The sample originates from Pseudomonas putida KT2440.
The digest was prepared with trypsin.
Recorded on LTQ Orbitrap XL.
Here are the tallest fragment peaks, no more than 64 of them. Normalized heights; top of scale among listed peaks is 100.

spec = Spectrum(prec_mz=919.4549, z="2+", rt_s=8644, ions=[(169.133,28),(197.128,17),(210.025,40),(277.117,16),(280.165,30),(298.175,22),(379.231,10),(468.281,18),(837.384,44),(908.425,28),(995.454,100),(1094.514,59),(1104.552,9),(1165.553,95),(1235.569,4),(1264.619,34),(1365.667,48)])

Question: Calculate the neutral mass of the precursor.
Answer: 1836.895 Da; that is (m/z − 1.00728) times 2.

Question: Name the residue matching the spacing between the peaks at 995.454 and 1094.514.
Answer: The distance between the peaks is 99.060, which fits the residue mass of valine (V), 99.068.

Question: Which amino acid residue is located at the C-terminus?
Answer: R, arginine.

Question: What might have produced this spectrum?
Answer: FEPVTVAVSAGQYENAR, 99%

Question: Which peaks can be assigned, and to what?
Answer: PV-28 internal at 169.133, PV internal at 197.128, b2 at 277.117, PVT-18 internal at 280.165, PVT internal at 298.175, PVTVA internal at 468.281, y7 at 837.384, y8 at 908.425, y9 at 995.454, y10 at 1094.514, y11 at 1165.553, y12 at 1264.619, y13 at 1365.667